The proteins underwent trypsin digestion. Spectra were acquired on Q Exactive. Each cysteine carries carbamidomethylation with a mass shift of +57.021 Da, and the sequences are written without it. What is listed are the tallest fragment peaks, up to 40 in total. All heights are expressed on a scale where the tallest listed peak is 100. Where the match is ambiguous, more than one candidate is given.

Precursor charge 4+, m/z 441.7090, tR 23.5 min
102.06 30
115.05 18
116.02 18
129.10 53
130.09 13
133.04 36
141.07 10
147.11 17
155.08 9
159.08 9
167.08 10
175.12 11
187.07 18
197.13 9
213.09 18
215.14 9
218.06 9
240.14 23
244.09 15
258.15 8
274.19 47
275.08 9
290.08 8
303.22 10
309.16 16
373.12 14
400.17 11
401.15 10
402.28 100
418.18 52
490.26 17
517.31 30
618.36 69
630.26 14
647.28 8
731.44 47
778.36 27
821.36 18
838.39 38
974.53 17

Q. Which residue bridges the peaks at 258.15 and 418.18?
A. Measured gap 160.03 versus residue mass 160.03: a match to cysteine (C) with carbamidomethylation.

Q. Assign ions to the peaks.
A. 147.11 (y1 +K), 303.22 (y2 +R), 402.28 (y3 +V), 517.31 (y4 +D), 618.36 (y5 +T), 731.44 (y6 +L), 974.53 (y9 +GGE), 258.15 (b2 +KE), 418.18 (b3 +C), 630.26 (b5 +PD), 129.10 (y1-H2O), 130.09 (y1-NH3), 240.14 (b2-H2O), 400.17 (b3-H2O), 401.15 (b3-NH3), 115.05 (int. GG), 159.08 (int. GE-CO), 187.07 (int. GE), 197.13 (int. LT-H2O), 213.09 (int. PD), 215.14 (int. LT), 218.06 (int. CG), 244.09 (int. GGE), 275.08 (int. CGG), 290.08 (int. EC), 373.12 (int. CPD), 102.06 (imm(E)), 133.04 (imm(C(cam)))

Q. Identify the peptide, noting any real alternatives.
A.
- KECPDCGGELTDVRK [99%]

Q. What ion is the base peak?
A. The peak at m/z 402.28 belongs to y3, i.e. the last 3 residues (VRK), charge 1+.

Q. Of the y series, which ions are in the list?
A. y1, y2, y3, y4, y5, y6 and y9.